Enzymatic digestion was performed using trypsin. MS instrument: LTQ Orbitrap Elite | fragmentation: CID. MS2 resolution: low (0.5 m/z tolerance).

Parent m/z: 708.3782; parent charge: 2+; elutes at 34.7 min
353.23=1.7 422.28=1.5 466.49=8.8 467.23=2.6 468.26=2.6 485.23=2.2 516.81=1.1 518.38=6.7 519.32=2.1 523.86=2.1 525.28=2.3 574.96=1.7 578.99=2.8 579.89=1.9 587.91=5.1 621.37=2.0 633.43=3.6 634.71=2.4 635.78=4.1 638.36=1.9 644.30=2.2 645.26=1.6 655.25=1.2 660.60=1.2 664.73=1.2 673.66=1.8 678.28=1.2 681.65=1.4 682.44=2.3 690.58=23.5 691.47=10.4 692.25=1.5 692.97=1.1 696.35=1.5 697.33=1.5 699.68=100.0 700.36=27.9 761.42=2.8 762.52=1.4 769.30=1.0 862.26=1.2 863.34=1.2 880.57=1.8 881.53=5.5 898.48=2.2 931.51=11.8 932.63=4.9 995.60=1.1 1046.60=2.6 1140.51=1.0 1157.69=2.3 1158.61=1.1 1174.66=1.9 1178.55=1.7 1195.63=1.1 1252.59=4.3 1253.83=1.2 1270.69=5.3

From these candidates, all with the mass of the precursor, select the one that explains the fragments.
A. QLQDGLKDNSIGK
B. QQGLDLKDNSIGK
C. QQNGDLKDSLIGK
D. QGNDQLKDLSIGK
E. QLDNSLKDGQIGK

The answer is A. Matched b and y ions stand at 14 for A, 8 for B, 3 for C, 2 for D and 4 for E.

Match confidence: very high, 99%
Annotated peaks:
y9++: 466.49
b4-H2O: 467.23
b4: 485.23
y5: 518.38
y5 isotope: 519.32
y10++: 523.86
b5-NH3: 525.28
y11++: 587.91
y6: 633.43
y12++: 644.30
parent-H2O++: 699.68
parent-NH3++: 700.36
y7: 761.42
y7 isotope: 762.52
b8-NH3: 881.53
b8: 898.48
y9: 931.51
y9 isotope: 932.63
y10: 1046.60
y11-NH3: 1157.69
y11-NH3 isotope: 1158.61
b12-NH3: 1252.59
y12-NH3: 1270.69